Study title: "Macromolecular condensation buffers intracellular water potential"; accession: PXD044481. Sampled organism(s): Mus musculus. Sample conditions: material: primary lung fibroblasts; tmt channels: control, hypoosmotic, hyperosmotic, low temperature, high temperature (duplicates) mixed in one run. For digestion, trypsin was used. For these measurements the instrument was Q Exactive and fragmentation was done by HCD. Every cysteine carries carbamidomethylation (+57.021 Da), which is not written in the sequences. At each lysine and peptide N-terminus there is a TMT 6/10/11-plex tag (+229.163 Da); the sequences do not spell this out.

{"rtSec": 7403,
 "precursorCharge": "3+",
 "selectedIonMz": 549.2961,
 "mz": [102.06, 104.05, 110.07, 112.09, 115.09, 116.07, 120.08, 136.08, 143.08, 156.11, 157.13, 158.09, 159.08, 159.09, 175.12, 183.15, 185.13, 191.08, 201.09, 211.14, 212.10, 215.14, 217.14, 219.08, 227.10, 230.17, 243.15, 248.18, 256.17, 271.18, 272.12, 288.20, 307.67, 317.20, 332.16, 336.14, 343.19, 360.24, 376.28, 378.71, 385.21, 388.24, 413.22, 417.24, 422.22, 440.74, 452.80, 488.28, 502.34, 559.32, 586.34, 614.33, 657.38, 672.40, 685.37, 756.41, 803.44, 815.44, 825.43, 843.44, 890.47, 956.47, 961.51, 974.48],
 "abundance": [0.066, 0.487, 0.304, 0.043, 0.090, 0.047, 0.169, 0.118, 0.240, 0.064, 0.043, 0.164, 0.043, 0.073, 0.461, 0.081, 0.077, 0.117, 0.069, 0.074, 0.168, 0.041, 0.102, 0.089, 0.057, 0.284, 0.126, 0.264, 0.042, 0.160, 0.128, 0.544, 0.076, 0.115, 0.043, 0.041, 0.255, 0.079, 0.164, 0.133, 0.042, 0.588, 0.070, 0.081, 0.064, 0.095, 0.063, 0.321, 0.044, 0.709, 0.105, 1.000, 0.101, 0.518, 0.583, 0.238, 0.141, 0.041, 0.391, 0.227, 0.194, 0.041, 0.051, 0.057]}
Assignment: SAPEAASMLAAELR (0.99)
Chemical formula: C67[13C]4H121N18[15N]O23S
Monoisotopic mass: 1644.8708 Da
Error: -2.6 ppm
Backbone bonds with an ion: 12 of 13
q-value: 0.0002
From protein: Scavenger receptor class F member 2 (Scarf2, P59222)
Stretches of unproven order: P3-E4
Peak labels: 175.12 y1, 288.20 y2, 417.24 y3, 488.28 y4, 559.32 y5, 672.40 y6, 803.44 y7, 890.47 y8, 961.51 y9, 317.20 b1, 388.24 b2, 614.33 b4, 685.37 b5, 756.41 b6, 843.44 b7, 974.48 b8, 158.09 y1-NH3, 271.18 y2-NH3, 825.43 b7-H2O, 956.47 b8-H2O, 360.24 a2, 586.34 a4, 657.38 a5, 815.44 a7, 115.09 internal AA-CO, 143.08 internal AA, 157.13 internal LA-CO, 159.08 internal AS, 185.13 internal LA, 191.08 internal SM-CO, 201.09 internal EA, 219.08 internal SM, 227.10 internal PE, 256.17 internal LAA, 272.12 internal EAA, 332.16 internal SML, 385.21 internal LAAE, 102.06 imm E, 104.05 imm M, 112.09 imm R-NH3, 230.17 tag ion